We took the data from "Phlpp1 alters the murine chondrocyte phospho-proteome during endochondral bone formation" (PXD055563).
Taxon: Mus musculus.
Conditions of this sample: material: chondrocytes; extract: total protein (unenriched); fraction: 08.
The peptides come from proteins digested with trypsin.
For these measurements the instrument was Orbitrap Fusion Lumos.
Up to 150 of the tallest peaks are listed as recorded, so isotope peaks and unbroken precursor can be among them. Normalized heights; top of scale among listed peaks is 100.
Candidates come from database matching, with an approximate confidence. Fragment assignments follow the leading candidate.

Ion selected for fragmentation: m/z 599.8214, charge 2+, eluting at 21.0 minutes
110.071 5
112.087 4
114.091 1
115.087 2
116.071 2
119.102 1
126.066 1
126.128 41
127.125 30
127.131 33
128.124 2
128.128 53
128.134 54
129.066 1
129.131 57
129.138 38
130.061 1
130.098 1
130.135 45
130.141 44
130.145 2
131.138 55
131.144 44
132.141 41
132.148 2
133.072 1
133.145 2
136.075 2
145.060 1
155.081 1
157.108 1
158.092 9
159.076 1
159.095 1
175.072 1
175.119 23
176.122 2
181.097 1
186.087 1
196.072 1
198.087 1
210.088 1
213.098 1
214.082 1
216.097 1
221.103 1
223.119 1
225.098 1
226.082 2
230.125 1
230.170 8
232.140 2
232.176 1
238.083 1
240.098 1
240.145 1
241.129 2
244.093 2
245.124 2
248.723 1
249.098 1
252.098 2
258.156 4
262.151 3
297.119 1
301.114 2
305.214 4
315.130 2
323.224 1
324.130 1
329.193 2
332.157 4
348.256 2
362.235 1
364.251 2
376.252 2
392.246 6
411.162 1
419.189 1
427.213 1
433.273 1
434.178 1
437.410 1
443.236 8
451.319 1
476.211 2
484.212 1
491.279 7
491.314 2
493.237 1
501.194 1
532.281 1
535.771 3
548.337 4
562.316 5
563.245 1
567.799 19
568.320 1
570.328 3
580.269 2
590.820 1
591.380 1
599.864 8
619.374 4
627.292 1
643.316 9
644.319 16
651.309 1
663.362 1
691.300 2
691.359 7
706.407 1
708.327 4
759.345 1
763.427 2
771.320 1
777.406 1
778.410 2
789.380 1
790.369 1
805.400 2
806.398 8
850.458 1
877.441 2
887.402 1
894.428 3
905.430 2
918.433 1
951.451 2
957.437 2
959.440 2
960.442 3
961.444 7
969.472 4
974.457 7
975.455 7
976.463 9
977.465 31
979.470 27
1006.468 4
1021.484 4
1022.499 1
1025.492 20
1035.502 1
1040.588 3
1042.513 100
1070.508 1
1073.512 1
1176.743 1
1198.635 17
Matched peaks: 175.119 (y1 +R), 262.151 (y2 +S), 493.237 (y5 +GSS), 580.269 (y6 +S), 651.309 (y7 +A), 708.327 (y8 +G), 392.246 (b1 +[TMTpro]-S), 491.314 (b2 +V), 548.337 (b3 +G), 619.374 (b4 +A), 706.407 (b5 +S), 763.427 (b6 +G), 850.458 (b7 +S), 157.108 (y1-H2O), 158.092 (y1-NH3), 245.124 (y2-NH3), 332.157 (y3-NH3), 419.189 (y4-NH3), 476.211 (y5-NH3), 563.245 (y6-NH3), 691.300 (y8-NH3), 789.380 (y9-H2O), 790.369 (y9-NH3), 364.251 (a1), 591.380 (a4), 590.820 (precursor-H2O++), 1198.635 (precursor), 112.087 (immonium R-NH3), 305.214 (cleaved tag), 126.128 (tag reporter), 127.125 (tag reporter), 127.131 (tag reporter), 128.124 (tag reporter), 128.128 (tag reporter), 128.134 (tag reporter), 129.131 (tag reporter), 129.138 (tag reporter), 130.135 (tag reporter), 130.141 (tag reporter), 130.145 (tag reporter), 131.138 (tag reporter), 131.144 (tag reporter), 132.141 (tag reporter), 132.148 (tag reporter), 133.145 (tag reporter), 159.095 (y1-NH3 isotope), 176.122 (y1 isotope)
Matches:
* [TMTpro]-SVGASGSSSR - 0.90
PTMs: a TMTpro tag on the N-terminus
Molecular formula: C41[13C]7H84N14[15N]2O19
Precursor error: +0.7 ppm
Bonds covered: 9 of 9
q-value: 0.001
From protein: Cleavage and polyadenylation specificity factor subunit 7 (Cpsf7, Q8BTV2)
Taxon: Mus musculus
Neutral mass: 1197.628 Da
Order not fixed by the main ion series: none